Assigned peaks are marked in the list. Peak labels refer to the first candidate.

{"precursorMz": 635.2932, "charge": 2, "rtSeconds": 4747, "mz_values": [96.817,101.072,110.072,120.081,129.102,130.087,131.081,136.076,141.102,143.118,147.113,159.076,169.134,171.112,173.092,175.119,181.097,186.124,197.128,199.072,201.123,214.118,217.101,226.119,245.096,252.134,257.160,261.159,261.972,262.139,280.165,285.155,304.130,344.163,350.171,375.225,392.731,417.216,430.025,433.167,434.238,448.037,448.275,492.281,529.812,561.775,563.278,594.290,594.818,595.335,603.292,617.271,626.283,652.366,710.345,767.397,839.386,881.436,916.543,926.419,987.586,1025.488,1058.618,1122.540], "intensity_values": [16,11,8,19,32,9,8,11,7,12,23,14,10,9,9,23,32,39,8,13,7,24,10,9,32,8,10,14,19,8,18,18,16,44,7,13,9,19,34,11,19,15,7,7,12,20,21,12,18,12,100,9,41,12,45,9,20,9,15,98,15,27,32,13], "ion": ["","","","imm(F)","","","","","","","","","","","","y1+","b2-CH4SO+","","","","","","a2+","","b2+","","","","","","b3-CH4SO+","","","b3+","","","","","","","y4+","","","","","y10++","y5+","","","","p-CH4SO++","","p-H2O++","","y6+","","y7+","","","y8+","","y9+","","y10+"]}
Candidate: M(ox)PVSEFEATSR (0.99)
Precursor mass error: +0.9 ppm
Bonds covered: 8 of 10
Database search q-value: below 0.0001
Residues the ladder does not order: A8-S10

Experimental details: Experimental condition: organism: Synechococcus; treatment: cyanophage infection. Protease: trypsin. Tandem mass spectra were obtained on Q Exactive by means of HCD fragmentation.